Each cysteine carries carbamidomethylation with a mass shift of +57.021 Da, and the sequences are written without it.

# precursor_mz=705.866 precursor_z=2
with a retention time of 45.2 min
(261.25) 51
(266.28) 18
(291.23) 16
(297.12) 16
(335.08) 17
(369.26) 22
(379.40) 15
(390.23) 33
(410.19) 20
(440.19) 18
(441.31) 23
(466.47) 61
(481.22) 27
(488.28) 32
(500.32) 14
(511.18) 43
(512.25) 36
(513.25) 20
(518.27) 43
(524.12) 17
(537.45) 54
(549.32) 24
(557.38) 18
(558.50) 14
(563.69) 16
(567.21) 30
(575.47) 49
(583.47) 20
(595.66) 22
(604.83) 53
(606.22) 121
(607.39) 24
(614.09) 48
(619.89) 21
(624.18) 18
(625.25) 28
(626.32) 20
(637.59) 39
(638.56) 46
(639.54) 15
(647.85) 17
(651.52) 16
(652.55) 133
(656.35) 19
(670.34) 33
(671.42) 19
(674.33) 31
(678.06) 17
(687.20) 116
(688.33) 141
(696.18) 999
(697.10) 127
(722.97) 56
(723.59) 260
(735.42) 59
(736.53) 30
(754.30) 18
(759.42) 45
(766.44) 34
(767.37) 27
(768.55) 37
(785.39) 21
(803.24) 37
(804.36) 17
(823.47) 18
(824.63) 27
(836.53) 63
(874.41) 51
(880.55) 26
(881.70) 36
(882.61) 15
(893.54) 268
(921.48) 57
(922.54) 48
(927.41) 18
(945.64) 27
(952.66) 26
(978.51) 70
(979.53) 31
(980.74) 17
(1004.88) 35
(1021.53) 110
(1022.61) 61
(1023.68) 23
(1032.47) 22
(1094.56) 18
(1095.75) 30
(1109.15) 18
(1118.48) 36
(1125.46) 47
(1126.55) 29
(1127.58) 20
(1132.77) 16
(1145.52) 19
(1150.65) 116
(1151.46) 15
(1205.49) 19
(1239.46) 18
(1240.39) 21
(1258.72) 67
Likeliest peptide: MEEQGLADASLLK[+6.0201] - 99%
Modifications: a heavy SILAC label on K13; Cleavages seen: 10 of 12; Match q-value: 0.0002; Source protein: Ataxin-10 (Atxn10, P28658); Residues: 439-451; Measured neutral mass: 1409.717 Da; Stretches of unproven order: M1-E2
Peak labels:
y9 893.54
y7 723.59
b6 688.33
y6 652.55
y11 1150.65
y10 1021.53
b12 1258.72
y8 836.53
y4 466.47
y10 13C 1022.61
y5 537.45
b2 261.25
b8 874.41
b5 575.47
b7 759.42
b4 518.27
b3 390.23
b6-H2O 670.34
b9 945.64
b10 1032.47
y11 13C 1151.46

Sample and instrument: The sample under study is from Mus musculus. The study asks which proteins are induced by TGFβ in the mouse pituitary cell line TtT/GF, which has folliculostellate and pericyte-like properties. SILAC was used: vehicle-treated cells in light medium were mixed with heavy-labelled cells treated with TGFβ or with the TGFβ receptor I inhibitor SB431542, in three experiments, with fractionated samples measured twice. Sample details: strain: TtT/GF; material: cultured cells; silac mix: vehicle (light) and TGFβ (heavy); fraction: fraction 2. Enzyme used for proteolysis: trypsin. Instrument: LTQ Orbitrap. Expect fragment mass errors of up to 0.5 m/z.